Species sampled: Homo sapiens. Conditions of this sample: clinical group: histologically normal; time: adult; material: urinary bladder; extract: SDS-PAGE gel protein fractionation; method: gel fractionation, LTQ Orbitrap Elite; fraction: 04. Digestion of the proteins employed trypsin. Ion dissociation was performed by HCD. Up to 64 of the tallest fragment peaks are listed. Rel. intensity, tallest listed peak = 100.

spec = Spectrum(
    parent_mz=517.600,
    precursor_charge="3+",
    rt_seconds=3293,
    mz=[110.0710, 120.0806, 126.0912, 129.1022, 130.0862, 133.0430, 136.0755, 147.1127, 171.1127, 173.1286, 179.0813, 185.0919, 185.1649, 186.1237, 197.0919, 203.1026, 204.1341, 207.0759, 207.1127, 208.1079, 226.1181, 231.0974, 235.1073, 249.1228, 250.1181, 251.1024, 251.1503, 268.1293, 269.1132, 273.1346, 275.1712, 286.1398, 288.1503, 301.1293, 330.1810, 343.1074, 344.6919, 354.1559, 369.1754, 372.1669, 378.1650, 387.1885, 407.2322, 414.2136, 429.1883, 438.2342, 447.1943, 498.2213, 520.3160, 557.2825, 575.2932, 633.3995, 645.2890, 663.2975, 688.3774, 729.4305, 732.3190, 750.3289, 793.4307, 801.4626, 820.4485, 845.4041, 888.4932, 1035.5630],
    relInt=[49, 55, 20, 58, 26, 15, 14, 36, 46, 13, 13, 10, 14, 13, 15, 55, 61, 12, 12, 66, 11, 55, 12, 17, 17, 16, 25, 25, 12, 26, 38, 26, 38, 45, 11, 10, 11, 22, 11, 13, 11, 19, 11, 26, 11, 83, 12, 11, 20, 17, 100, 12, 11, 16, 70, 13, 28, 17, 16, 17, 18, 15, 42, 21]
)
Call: [Acetyl]-DKTEFSIIHYAGK, almost certain, 99%
Molecular formula: C71H107N17O22
Theoretical neutral mass: 1549.7777 Da
Backbone bonds with an ion: 11 of 12
Protein match: Myosin-11 (MYH11, P35749)
Location: 571-583
Taxon: Homo sapiens
Neutral mass: 1549.778 Da
Peaks accounted for: 575.2932 y5 | 438.2342 y4 | 688.3774 y6 | 204.1341 y2 | 129.1022 y1-H2O | 231.0974 internal TE | 120.0806 immonium F | 203.1026 internal TE-CO | 110.0710 immonium H | 301.1293 internal HY | 888.4932 y8 | 275.1712 y3 | 288.1503 y5++ | 147.1127 y1 | 732.3190 b6-H2O | 414.2136 internal IHY | 286.1398 b2 | 273.1346 internal HY-CO | 130.0862 y1-NH3 | 268.1293 b2-H2O | 251.1503 internal IH | 1035.5630 y9 | 387.1885 b3 | 801.4626 y7 | 750.3289 b6 | 557.2825 b9++ | 663.2975 b5 | 845.4041 b7-H2O | 136.0755 immonium Y | 186.1237 y2-H2O | 372.1669 internal HYA | 207.1127 internal FS-CO | 235.1073 internal FS | 269.1132 b2-NH3 | 378.1650 internal TEF | 429.1883 internal HYAG | 369.1754 b3-H2O | 344.6919 y6++ | 498.2213 b4-H2O | 645.2890 b5-H2O | 185.0919 b3-H2O++